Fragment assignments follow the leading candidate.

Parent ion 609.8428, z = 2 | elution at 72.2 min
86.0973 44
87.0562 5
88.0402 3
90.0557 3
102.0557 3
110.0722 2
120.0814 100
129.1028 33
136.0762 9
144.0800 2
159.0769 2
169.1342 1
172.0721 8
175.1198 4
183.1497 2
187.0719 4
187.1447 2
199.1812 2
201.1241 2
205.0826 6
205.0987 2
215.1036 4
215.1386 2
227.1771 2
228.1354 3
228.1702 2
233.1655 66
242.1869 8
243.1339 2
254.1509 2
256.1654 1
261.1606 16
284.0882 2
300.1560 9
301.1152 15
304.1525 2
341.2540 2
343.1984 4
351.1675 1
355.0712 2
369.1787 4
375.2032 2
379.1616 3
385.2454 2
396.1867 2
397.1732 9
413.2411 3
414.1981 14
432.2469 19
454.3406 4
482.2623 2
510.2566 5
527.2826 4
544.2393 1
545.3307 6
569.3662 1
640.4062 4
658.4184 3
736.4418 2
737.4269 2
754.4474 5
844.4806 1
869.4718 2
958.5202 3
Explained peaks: 90.0557 is y1 +A, 205.0826 is y2 +D, 304.1525 is y3 +V, 432.2469 is y4 +K, 545.3307 is y5 +I, 658.4184 is y6 +L, 844.4806 is y8 +GE, 958.5202 is y9 +N, 261.1606 is b2 +FL, 375.2032 is b3 +N, 187.0719 is y2-H2O, 640.4062 is y6-H2O, 544.2393 is b5-NH3, 233.1655 is a2, 172.0721 is internal NG, 199.1812 is internal LI-CO, 215.1036 is internal VD, 215.1386 is internal EL-CO, 227.1771 is internal LI, 228.1354 is internal LN, 228.1702 is internal KV, 242.1869 is internal IK, 243.1339 is internal EL, 300.1560 is internal GEL, 301.1152 is internal NGE, 341.2540 is internal IKV, 343.1984 is internal KVD, 413.2411 is internal GELI, 414.1981 is internal LNGE, 454.3406 is internal LIKV, 86.0973 is immonium L/I, 87.0562 is immonium N, 88.0402 is immonium D, 102.0557 is immonium E, 120.0814 is immonium F
Possible peptides: {"FLNGELIKVDA": "99%"}
PTMs: none
Calculated monoisotopic mass: 1217.6656 Da
Precursor error: +4.5 ppm
Matched intensity: 77%
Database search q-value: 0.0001

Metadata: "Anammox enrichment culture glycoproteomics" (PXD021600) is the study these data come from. Species in the dataset: Candidatus Kuenenia stuttgartensis and Candidatus Brocadia sapporoensis. The sample: material: enrichment culture biomass. Digestion of the proteins employed trypsin. Instrument: Q Exactive; fragmentation: HCD.